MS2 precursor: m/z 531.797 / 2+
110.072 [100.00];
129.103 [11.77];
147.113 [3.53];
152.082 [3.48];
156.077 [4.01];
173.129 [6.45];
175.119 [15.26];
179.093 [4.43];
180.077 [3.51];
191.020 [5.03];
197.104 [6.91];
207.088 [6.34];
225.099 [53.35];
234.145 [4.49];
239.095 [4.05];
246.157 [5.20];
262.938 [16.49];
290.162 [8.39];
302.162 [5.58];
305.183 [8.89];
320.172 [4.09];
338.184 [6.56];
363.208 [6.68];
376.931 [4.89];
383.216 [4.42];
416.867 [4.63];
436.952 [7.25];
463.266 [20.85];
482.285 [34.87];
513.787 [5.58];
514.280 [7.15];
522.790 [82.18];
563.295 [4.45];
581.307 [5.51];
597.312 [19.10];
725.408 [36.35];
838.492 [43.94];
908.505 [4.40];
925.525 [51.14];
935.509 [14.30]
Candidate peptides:
  HSIKDVHAR 99%
PTMs: none; Monoisotopic mass: 1061.5730 Da; Intensity explained: 79%; Cleavages seen: 8 of 8; From protein: High affinity nerve growth factor receptor (NTRK1, P04629); Location: 772-780; Taxon: Homo sapiens; Observed mass: 1061.579 Da
Peaks accounted for:
- y1 +R, 175.119
- y2 +A, 246.157
- y3 +H, 383.216
- y4 +V, 482.285
- y5 +D, 597.312
- y6 +K, 725.408
- y6(2+), 363.208
- y7 +I, 838.492
- y8 +S, 925.525
- y8(2+), 463.266
- b2 +HS, 225.099
- b3 +I, 338.184
- b5 +KD, 581.307
- y8-NH3, 908.505
- b2-H2O, 207.088
- b3-H2O, 320.172
- b5-H2O, 563.295
- a2, 197.104
- precursor-H2O(2+), 522.790
- immonium H, 110.072

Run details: Taxonomy: Homo sapiens. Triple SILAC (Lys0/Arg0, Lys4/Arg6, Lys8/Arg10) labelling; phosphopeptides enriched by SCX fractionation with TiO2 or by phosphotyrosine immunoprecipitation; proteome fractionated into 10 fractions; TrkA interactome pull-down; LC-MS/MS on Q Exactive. Protein cleavage by trypsin. Acquired with HCD fragmentation.